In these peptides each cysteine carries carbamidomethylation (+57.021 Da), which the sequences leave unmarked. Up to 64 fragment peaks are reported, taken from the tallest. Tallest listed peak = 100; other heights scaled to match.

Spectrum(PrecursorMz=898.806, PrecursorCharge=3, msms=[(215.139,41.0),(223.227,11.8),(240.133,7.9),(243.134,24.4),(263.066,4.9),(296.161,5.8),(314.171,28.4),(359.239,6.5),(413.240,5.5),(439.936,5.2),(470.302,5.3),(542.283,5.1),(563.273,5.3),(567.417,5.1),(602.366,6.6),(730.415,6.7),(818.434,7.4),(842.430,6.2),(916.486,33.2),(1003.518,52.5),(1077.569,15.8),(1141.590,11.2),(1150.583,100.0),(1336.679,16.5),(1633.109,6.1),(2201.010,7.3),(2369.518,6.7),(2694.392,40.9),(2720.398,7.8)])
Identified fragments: 359.239 -> y3 +LAR, 602.366 -> y5 +KD, 730.415 -> y6 +Q, 916.486 -> y8 +GE, 1003.518 -> y9 +S, 1150.583 -> y10 +F, 1336.679 -> y12 +SV, 842.430 -> y15^2 +EAF, 1141.590 -> y20^2, 243.134 -> b2 +EI, 314.171 -> b3 +A, 413.240 -> b4 +V, 542.283 -> b5 +E, 296.161 -> b3-18, 215.139 -> a2, 2694.392 -> precursor
Proposed peptide: EIAVEKELVEAFSVFSGEQKDLAR [high]
PTMs: none; Elemental formula: C120H192N30O40; Intensity explained: 80%; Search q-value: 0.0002; Protein match: Uncharacterized protein (NVIE_027940, A0A060HUF9); Position in protein: 195-218; Precursor neutral mass: 2693.396 Da

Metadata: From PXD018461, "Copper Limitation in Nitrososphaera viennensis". The biological source of the sample is Nitrososphaera viennensis EN76. The sample: strain: EN76; material: cells; treatment: copper limitation (TETA chelator); time: 13 days; extract: TRIzol protein extract. Proteolysis: trypsin. Measured on Q Exactive Plus. Where isotope peaks gave a fragment's charge, it was converted to its singly charged m/z.